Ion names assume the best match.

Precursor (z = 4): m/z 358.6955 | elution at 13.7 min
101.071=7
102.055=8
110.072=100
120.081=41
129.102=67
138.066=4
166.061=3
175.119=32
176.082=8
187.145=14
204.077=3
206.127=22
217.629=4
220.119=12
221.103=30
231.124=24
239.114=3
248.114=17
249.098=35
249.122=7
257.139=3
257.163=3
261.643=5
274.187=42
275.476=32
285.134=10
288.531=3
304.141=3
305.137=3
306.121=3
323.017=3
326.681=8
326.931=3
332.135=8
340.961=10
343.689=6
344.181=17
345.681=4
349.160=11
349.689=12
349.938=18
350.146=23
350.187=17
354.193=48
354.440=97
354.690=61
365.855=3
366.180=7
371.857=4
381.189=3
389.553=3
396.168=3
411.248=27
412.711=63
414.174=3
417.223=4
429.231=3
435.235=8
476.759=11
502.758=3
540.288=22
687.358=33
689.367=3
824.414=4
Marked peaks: a1 101.07 | immonium E 102.06 | immonium H 110.07 | immonium F 120.08 | y1 175.12 | y3++ 206.13 | int(HT-H2O) 221.10 | int(HT) 239.11 | b2-H2O 248.11 | b2-NH3 249.10 | int(HF-CO) 257.14 | y2-NH3 257.16 | y4-H2O++ 261.64 | y2 274.19 | y6+++ 275.48 | int(HF) 285.13 | y10++++ 326.68 | y10++++ iso1 326.93 | y5++ 344.18 | b3-H2O 349.16 | b3-NH3 350.15 | p-H2O++++ 354.19 | p-NH3++++ 354.44 | p-NH3++++ iso1 354.69 | int(EHV) 366.18 | y9+++ 389.55 | int(HFE-H2O) 396.17 | y3 411.25 | y6++ 412.71 | int(HFE) 414.17 | y10+++ 435.24 | y7++ 476.76 | y4 540.29 | y5 687.36 | y6 824.41
Matches: {"QHTLKHFEHVR": "near certain"}
Mods: none | Calculated monoisotopic mass: 1430.7531 Da | Matched intensity: 77% | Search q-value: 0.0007 | Source protein: Amyloid-beta precursor protein (App, P12023) | Location: 506-516 | Species: Mus musculus | Stretches of unproven order: T3-L4

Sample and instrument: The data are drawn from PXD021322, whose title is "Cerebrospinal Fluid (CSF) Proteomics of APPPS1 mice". The sample under study is from Mus musculus. The study explores proteome changes in the cerebrospinal fluid of APPPS1 transgenic mice, a model of β-amyloidosis, across age and disease. The aim is to relate cerebrospinal fluid protein changes to disease-state microglia signatures. Sample details: material: cerebrospinal fluid; time: adult. The sample was digested using trypsin. Spectra from Q Exactive, fragmentation method HCD.